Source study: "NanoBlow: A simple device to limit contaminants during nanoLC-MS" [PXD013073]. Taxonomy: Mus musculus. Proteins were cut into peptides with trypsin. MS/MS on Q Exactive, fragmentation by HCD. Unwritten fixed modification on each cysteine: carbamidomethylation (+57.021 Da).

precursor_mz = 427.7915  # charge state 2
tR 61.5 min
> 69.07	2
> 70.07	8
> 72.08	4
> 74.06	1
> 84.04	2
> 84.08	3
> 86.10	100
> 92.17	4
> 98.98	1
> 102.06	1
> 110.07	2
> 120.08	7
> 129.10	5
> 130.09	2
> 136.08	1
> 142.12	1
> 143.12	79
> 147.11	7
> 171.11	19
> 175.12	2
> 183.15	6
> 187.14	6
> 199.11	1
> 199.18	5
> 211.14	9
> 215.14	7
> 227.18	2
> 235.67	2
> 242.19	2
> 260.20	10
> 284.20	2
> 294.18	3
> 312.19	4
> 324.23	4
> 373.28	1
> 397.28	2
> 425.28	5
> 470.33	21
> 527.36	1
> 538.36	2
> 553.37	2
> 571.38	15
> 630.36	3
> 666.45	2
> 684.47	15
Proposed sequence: GLITPIIK, confident, 99%
Modified residues: none
Calculated mass: 853.5637 Da
Explained intensity: 91%
Bond coverage: 6 of 7
Protein: Pyruvate dehydrogenase protein X component, mitochondrial (Pdhx, Q8BKZ9)
Measured neutral mass: 853.568 Da
Residues whose order the peaks leave open: G1-L2
Assigned peaks:
ion	m/z
imm P	70.07
imm T	74.06
imm K-NH3	84.08
imm L/I	86.10
y1-H2O	129.10
y1-NH3	130.09
a2	143.12
y1	147.11
b2	171.11
int. PI-CO	183.15
int. IT-CO	187.14
int. TP	199.11
int. LI-CO	199.18
int. PI	211.14
int. IT	215.14
int. LI	227.18
y4++	235.67
y2-H2O	242.19
y2	260.20
b3	284.20
int. ITP-H2O	294.18
int. ITP	312.19
int. PII	324.23
y3	373.28
int. LITP	425.28
y4	470.33
y5-H2O	553.37
y5	571.38
y6-H2O	666.45
y6	684.47